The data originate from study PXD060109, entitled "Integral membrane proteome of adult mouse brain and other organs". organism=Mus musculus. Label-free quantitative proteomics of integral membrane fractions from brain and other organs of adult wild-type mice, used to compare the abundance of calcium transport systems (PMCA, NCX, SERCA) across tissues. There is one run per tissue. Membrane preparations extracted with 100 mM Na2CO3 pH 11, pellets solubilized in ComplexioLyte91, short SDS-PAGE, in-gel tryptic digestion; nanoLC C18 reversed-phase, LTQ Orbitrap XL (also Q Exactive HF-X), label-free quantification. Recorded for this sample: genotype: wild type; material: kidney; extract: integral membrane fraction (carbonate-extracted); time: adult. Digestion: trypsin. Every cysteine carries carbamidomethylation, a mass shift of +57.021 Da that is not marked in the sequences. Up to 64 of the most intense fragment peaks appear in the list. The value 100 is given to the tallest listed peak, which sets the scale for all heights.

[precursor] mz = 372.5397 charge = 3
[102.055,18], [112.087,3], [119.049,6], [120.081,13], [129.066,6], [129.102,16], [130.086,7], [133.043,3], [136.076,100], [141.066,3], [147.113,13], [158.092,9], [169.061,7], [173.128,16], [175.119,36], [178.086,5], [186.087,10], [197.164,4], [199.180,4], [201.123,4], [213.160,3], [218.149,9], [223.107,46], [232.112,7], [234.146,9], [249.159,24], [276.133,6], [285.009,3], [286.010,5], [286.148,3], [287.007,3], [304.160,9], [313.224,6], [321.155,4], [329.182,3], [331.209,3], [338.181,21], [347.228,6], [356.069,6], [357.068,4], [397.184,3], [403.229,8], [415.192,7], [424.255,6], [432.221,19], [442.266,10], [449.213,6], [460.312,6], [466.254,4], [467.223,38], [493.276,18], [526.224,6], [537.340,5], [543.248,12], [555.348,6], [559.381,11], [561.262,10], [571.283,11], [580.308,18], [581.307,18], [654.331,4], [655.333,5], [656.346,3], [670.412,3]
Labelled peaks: 102.06: imm. E, 112.09: imm. R-NH3, 158.09: y1-NH3, 175.12: y1, 286.15: y2-H2O, 304.16: y2, 313.22: b3, 415.19: y3-NH3, 424.26: b4-H2O, 432.22: y3, 442.27: b4, 537.34: b5-H2O, 543.25: y4-H2O, 555.35: b5, 561.26: y4
Possible peptides:
1. KALELEQER (0.99)
PTMs: none
Elemental formula: C47H82N14O17
Intensity explained: 23%
Protein match: Radixin (Rdx, P26043)
Taxon: Mus musculus
Order not shown by the fragments: K1-L3